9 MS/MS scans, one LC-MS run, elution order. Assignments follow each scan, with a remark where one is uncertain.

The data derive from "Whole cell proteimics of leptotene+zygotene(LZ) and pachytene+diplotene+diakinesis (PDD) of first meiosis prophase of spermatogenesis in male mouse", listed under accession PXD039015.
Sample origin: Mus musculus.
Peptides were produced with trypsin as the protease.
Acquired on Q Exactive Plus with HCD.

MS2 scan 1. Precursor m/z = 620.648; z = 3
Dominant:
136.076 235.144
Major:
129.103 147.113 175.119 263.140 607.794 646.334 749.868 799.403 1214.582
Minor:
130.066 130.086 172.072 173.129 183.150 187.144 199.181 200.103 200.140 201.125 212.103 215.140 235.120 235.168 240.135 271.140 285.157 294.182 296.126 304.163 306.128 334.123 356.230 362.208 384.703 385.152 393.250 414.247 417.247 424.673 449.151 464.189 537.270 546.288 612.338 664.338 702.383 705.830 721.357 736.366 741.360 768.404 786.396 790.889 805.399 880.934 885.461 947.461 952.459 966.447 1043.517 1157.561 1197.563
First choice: VYVGNLGNN(-nh3)GNKTELER [very weak] or VYVGNLGNNGN(-nh3)KTELER [very weak] or VYVGNLGN(-nh3)NGNKTELER [very weak]
Observed mass: 1858.922 Da
Fragment annotation, assuming the first:
175.119  y1
304.163  y2
417.247  y3
546.288  y4
1043.517  y9
1157.561  y10
1214.582  y11
607.794  y11²⁺
664.338  y12²⁺
721.357  y13²⁺
749.868  y14²⁺
799.403  y15²⁺
880.934  y16²⁺
263.140  b2
362.208  b3
1197.563  y11-NH3
741.360  y14-NH3²⁺
790.889  y15-NH3²⁺
235.144  a2
172.072  int. GN
271.140  int. VGN
285.157  int. GNL
136.076  Y immonium

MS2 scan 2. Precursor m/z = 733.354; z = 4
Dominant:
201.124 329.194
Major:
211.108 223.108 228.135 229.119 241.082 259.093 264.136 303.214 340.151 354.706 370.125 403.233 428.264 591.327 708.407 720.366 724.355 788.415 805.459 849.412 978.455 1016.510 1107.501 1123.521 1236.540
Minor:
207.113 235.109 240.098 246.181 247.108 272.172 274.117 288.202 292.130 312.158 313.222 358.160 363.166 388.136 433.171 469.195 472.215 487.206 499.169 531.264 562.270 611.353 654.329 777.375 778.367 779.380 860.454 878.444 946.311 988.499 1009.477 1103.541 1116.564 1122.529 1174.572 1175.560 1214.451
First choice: Q(deam)EVAGTPHSGAEKDADVSEESPPPLPER [very weak] or QEVAGTPHSGAEKDADVSEESPPPLPER picked at isotope +1 [very weak]
Observed mass: 2929.387 Da
Fragment annotation, assuming the first:
611.353  y5
708.407  y6
354.706  y6²⁺
805.459  y7
403.233  y7²⁺
259.093  b2
358.160  b3
241.082  b2-H2O
340.151  b3-H2O
469.195  b5-NH3
228.135  int. VAG

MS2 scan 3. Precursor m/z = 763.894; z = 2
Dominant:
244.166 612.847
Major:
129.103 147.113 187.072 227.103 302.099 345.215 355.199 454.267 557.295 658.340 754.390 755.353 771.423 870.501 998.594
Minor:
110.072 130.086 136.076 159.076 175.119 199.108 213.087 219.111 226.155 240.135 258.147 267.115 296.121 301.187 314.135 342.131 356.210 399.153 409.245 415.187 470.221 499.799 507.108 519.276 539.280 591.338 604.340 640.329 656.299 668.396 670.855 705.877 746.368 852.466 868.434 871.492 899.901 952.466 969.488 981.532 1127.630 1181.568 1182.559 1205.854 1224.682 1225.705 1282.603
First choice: DADPEKVITPDTPK picked at isotope +1 [very strong]
Organism: Mus musculus; Observed mass: 1525.773 Da (M+1 peak)
Fragment annotation:
147.113  y1
244.166  y2
345.215  y3
557.295  y5
658.340  y6
771.423  y7
870.501  y8
998.594  y9
499.799  y9²⁺
1127.630  y10
1224.682  y11
612.847  y11²⁺
705.877  y13²⁺
187.072  b2
302.099  b3
399.153  b4
656.299  b6
755.353  b7
868.434  b8
969.488  b9
1181.568  b11
1282.603  b12
129.103  y1-H2O
130.086  y1-NH3
226.155  y2-H2O
539.280  y5-H2O
640.329  y6-H2O
604.340  y11-NH3²⁺
952.466  b9-NH3
159.076  a2
754.390  parent-H2O²⁺
199.108  int. TP
213.087  int. DP
227.103  int. PE
240.135  int. EK-H2O
258.147  int. EK
314.135  int. TPD
342.131  int. DPE
355.199  int. PEK
454.267  int. PEKV
668.396  int. PEKVIT

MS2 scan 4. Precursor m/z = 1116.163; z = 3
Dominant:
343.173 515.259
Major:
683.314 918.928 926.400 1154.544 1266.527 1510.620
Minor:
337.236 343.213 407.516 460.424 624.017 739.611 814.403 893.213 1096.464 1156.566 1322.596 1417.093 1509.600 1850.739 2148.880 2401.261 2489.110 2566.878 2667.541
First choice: RADPQDGADPQDGADPQDRADPQDLADPQDR picked at isotope +1 [strong]
Organism: Mus musculus; Observed mass: 3345.467 Da (M+1 peak)
Fragment annotation:
515.259  y4
814.403  y7
1154.544  y10
918.928  y16²⁺
343.173  b3
683.314  b6
926.400  b9
1266.527  b12
1509.600  b15
1096.464  b21²⁺
1322.596  y12-H2O

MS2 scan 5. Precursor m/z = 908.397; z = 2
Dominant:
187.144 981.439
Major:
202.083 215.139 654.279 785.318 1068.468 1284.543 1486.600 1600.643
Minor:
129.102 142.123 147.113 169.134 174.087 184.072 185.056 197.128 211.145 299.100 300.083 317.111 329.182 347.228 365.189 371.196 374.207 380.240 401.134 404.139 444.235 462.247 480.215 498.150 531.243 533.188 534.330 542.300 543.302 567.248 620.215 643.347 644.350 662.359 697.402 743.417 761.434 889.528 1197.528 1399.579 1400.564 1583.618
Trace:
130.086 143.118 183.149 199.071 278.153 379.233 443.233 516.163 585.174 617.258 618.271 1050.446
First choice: TINSDSESPVMSSDSMK picked at isotope +1 [very strong]
Organism: Mus musculus; Observed mass: 1814.779 Da (M+1 peak)
Fragment annotation:
147.113  y1
278.153  y2
365.189  y3
480.215  y4
567.248  y5
654.279  y6
785.318  y7
981.439  y9
1068.468  y10
1197.528  y11
1284.543  y12
1399.579  y13
1486.600  y14
1600.643  y15
215.139  b2
329.182  b3
531.243  b5
618.271  b6
129.102  y1-H2O
130.086  y1-NH3
1050.446  y10-H2O
1583.618  y15-NH3
197.128  b2-H2O
187.144  a2
174.087  int. NS-CO
184.072  int. NS-H2O
202.083  int. NS
299.100  int. NSD-H2O
317.111  int. NSD
404.139  int. NSDS
617.258  int. PVMSSD

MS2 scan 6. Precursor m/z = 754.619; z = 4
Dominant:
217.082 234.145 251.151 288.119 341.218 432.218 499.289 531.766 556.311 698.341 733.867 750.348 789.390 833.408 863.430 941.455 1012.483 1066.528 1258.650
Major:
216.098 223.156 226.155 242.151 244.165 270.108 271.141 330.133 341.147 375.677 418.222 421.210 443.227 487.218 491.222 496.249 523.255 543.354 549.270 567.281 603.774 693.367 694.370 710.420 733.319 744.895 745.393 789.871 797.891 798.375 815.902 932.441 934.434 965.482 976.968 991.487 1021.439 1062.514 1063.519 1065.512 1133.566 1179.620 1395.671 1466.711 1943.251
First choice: KYEQSNLQAASEAQASELTTNGHGPPASK picked at isotope +1 [very strong]
Organism: Mus musculus; Observed mass: 3014.447 Da (M+1 peak)
Fragment annotation:
234.145  y2
499.289  y5
556.311  y6
693.367  y7
965.482  y10
1066.528  y11
1179.620  y12
1395.671  y14
698.341  y14²⁺
1466.711  y15
733.867  y15²⁺
797.891  y16²⁺
833.408  y17²⁺
941.455  y19²⁺
976.968  y20²⁺
1012.483  y21²⁺
421.210  b3
549.270  b4
750.348  b6
375.677  b6²⁺
863.430  b7
432.218  b7²⁺
991.487  b8
496.249  b8²⁺
1062.514  b9
531.766  b9²⁺
1133.566  b10
567.281  b10²⁺
789.390  y16-NH3²⁺
932.441  y19-H2O²⁺
733.319  b6-NH3
523.255  b9-NH3²⁺
216.098  int. QS
217.082  int. SE
242.151  int. LQ
270.108  int. ASE-H2O
271.141  int. QAA
288.119  int. ASE
443.227  int. QSNL
694.370  y7 isotope
1063.519  b9 isotope

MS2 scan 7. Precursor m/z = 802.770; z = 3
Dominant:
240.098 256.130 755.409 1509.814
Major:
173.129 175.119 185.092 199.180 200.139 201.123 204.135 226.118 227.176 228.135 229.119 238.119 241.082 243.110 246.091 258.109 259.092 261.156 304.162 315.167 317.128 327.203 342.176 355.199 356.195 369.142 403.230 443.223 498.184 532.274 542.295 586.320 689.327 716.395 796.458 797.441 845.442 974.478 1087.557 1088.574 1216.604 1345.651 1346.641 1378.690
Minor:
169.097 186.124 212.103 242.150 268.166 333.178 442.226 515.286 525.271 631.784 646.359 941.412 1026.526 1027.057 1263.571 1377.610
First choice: SPAVSLNQVPGAMASAKPLPEVNK picked at isotope +1 [strong]
Organism: Mus musculus; Observed mass: 2405.288 Da (M+1 peak)
Fragment annotation:
261.156  y2
586.320  y5
796.458  y7
1509.814  y15
755.409  y15²⁺
185.092  b2
256.130  b3
355.199  b4
442.226  b5
238.119  b3-H2O
845.442  b18-NH3²⁺
228.135  a3
327.203  a4
226.118  int. PGA
268.166  int. PAV
315.167  int. SLN
342.176  int. NQV
356.195  int. LNQ
443.223  int. SLNQ

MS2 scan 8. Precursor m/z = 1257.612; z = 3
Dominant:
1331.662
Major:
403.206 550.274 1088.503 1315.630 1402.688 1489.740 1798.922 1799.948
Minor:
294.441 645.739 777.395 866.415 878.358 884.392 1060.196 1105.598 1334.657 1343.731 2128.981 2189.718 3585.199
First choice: QM(ox)LESSGEPLPLSDQDVEPVLSAPESLQNLFNNR picked at isotope +1 [weak] or QM(ox)LESSGEPLPLSDQ(deam)DVEPVLSAPESLQNLFNNR [very weak]
Organism: Mus musculus; Observed mass: 3769.814 Da (M+1 peak)
Fragment annotation, assuming the first:
403.206  y3
550.274  y4
777.395  y6
1331.662  y11
1402.688  y12
1489.740  y13
1798.922  y16
878.358  b8
1088.503  b10

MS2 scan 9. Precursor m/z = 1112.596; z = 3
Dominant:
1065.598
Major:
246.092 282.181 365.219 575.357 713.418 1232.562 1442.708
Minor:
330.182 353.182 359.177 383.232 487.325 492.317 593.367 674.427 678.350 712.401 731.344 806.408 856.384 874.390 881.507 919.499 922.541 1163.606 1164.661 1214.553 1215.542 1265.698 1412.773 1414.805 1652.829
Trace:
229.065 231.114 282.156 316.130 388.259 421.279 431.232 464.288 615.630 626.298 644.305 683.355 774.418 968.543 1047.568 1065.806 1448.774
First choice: MNIPSTSPW(diox)SVPLPLATVFTVPSPAPEVQLK [strong]
Organism: Mus musculus; Observed mass: 3334.766 Da
Fragment annotation:
388.259  y3
487.325  y4
713.418  y6
881.507  y8
968.543  y9
1065.598  y10
1164.661  y11
1265.698  y12
1412.773  y13
246.092  b2
359.177  b3
644.305  b6
731.344  b7
1232.562  b11
1442.708  b13
1652.829  b15
1047.568  y10-H2O
229.065  b2-NH3
626.298  b6-H2O
1214.553  b11-H2O
1215.542  b11-NH3
282.181  int. PLA
316.130  int. PW(diox)
353.182  int. PSPA
383.232  int. PLAT
421.279  int. PLPL
492.317  int. PLPLA
593.367  int. PLPLAT